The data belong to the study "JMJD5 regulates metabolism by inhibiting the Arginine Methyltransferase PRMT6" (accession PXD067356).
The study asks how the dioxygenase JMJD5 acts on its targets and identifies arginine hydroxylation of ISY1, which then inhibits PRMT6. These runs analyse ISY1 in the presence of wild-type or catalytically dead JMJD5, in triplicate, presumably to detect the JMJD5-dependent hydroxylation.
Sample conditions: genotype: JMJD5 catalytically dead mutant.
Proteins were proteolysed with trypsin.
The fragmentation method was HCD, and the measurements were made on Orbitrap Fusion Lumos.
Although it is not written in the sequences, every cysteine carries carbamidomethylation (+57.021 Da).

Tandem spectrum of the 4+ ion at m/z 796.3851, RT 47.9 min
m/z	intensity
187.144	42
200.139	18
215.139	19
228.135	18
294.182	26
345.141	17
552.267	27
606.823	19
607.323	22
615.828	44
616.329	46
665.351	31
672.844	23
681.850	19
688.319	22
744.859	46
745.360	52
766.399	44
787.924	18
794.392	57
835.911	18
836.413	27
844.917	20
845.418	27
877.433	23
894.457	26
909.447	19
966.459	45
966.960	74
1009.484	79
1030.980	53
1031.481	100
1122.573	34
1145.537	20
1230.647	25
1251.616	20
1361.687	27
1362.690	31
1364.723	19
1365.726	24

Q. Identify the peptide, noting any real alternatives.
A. TIMQLCHDRGYLVTQDELDQTLEEFK
Est. probability: 0.99

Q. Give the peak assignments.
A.
- y2 +FK, 294.182
- y4 +EE, 552.267
- y5 +L, 665.351
- y6 +T, 766.399
- y7 +Q, 894.457
- y8 +D, 1009.484
- y9 +L, 1122.573
- y10 +E, 1251.616
- b2 +TI, 215.139
- b11 2+, 688.319
- b12 2+ +L, 744.859
- b13 2+ +V, 794.392
- b14 2+ +T, 844.917
- b16 2+ +QD, 966.459
- b17 2+ +E, 1030.980
- y7-NH3, 877.433
- b14-H2O 2+, 835.911
- a2, 187.144
- internal TQD, 345.141
- b12 2+ isotope, 745.360
- b14-H2O 2+ isotope, 836.413
- b14 2+ isotope, 845.418
- b16 2+ isotope, 966.960
- b17 2+ isotope, 1031.481

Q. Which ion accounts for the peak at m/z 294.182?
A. At m/z 294.182: y2, corresponding to the last 2 residues (FK), charge 1+.